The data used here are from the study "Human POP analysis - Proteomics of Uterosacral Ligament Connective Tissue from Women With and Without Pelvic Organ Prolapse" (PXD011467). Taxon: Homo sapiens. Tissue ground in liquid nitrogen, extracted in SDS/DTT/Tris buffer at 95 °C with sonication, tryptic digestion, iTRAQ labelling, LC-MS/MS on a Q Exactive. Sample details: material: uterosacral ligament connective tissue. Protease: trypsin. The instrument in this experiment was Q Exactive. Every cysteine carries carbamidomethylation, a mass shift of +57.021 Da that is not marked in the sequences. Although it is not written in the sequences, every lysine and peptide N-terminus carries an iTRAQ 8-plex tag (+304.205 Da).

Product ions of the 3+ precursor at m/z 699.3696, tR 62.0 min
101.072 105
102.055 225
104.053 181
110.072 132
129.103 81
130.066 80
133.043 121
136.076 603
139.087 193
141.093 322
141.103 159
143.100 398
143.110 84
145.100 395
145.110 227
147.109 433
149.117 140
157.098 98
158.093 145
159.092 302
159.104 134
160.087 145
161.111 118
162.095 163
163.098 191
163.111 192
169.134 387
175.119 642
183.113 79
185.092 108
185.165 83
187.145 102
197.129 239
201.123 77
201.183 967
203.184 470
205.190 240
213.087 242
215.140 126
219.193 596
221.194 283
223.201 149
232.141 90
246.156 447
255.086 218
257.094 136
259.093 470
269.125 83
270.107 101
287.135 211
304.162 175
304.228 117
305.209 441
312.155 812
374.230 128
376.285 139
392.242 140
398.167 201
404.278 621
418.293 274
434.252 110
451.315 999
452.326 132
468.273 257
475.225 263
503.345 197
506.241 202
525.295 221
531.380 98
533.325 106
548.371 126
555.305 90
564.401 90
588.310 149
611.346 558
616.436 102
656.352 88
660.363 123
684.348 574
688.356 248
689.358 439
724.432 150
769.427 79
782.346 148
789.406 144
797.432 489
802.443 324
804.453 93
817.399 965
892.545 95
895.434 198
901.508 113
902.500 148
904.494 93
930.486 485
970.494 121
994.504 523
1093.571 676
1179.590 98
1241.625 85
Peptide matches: {"YGYEIPVDMLCK": 0.98}
PTMs: only the fixed ones; Theoretical neutral mass: 2095.0943 Da; Error: -3.5 ppm; Explained intensity: 24%; Bond coverage: 10 of 11; Precursor neutral mass: 2095.087 Da; Order not shown by the fragments: P6-V7
Labelled peaks: immonium E 102.055, immonium M 104.053, immonium C(cam) 133.043, immonium Y 136.076, tag ion 305.209, y1 451.315, b1 468.273, b2 525.295, y2 611.346, a3 660.363, b3 688.356, y3 724.432, a4 789.406, b4 817.399, b5 930.486, y5 970.494, b8 1241.625